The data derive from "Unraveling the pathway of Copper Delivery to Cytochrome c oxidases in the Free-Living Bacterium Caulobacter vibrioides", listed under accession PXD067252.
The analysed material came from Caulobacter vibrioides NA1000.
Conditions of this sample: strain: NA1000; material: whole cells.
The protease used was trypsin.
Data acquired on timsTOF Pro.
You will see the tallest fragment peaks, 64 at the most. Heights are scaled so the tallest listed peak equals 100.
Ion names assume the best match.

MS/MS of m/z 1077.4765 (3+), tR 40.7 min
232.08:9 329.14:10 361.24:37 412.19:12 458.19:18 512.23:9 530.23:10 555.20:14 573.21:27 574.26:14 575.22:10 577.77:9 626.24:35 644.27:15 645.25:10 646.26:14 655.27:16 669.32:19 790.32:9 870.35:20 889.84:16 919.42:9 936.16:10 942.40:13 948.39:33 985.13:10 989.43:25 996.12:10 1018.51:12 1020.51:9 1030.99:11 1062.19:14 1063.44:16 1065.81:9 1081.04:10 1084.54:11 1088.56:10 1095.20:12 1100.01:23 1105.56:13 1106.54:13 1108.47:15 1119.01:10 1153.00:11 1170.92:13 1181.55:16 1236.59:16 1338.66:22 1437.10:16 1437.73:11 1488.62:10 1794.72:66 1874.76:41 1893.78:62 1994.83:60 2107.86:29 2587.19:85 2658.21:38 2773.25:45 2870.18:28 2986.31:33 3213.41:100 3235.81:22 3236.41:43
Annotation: 361.24 (y(3)), 458.19 (b(5)), 555.20 (b(6)-H2O), 573.21 (b(6)), 626.24 (b(7)-H2O), 645.25 (b(13)-H2O²⁺), 669.32 (y(11)²⁺), 870.35 (b(9)), 996.12 (y(28)³⁺), 1018.51 (y(8)), 1030.99 (y(18)²⁺), 1063.44 (b(21)²⁺), 1105.56 (y(9)), 1236.59 (y(10)), 1794.72 (b(18)), 1893.78 (b(19)), 1994.83 (b(20)), 2107.86 (b(21)-H2O), 2587.19 (y(23)), 2658.21 (y(24)), 2773.25 (y(25)), 2870.18 (b(27)), 2986.31 (y(28))
Top hit: EDGGVDAPEGGWHDTGDVVTMSDDQWITIK, highly likely, 90%
Calculated mass: 3229.4146 Da; Precursor mass error: -2.1 ppm; Explained intensity: 50%; Bonds covered: 12 of 29; Organism: Caulobacter vibrioides; Observed mass: 3229.408 Da